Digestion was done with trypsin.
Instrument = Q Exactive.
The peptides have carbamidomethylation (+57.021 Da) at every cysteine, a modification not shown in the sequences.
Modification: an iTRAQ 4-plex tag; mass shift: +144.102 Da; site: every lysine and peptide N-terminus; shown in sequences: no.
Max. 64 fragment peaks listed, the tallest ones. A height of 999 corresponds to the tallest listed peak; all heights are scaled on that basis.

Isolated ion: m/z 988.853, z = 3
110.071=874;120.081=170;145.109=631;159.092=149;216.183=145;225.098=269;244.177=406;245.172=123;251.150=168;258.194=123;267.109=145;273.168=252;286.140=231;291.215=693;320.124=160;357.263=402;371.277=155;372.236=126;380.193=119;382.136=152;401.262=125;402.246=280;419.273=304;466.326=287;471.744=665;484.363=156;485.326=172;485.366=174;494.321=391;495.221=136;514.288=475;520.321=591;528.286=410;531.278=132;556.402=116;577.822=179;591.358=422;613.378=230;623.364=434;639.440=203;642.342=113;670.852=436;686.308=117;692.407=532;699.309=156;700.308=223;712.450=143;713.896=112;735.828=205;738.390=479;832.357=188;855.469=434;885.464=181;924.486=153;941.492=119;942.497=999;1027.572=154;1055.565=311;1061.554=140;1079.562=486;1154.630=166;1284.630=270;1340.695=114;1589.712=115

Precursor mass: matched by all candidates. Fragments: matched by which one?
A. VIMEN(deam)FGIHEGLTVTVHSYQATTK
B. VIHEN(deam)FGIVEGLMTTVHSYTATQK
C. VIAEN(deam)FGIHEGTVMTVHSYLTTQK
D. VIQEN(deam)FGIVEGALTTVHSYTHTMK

Option B, VIHEN(deam)FGIVEGLMTTVHSYTATQK. Matches among the b and y ions: 7 for A, 21 for B, 6 for C and 5 for D.

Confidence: 0.99
Matched peaks:
- 110.071: immonium H
- 120.081: immonium F
- 145.109: tag ion
- 216.183: a1
- 225.098: int HS
- 244.177: b1
- 251.150: int IH
- 267.109: int HE
- 286.140: int VEG
- 291.215: y1
- 320.124: int N(deam)FG
- 357.263: b2
- 380.193: int IHE
- 382.136: int HEN(deam)
- 401.262: y2-H2O
- 402.246: y2-NH3
- 419.273: y2
- 466.326: a3
- 471.744: b7²⁺
- 494.321: b3
- 495.221: int IHEN(deam)
- 520.321: y3
- 528.286: b8²⁺
- 531.278: y8-H2O²⁺
- 577.822: b9²⁺
- 591.358: y4
- 623.364: b4
- 642.342: b10²⁺
- 670.852: b11²⁺
- 692.407: y5
- 738.390: b5
- 855.469: y6
- 885.464: b6
- 1027.572: a8
- 1055.565: b8
- 1061.554: y8-H2O
- 1079.562: y8
- 1154.630: b9
- 1340.695: b11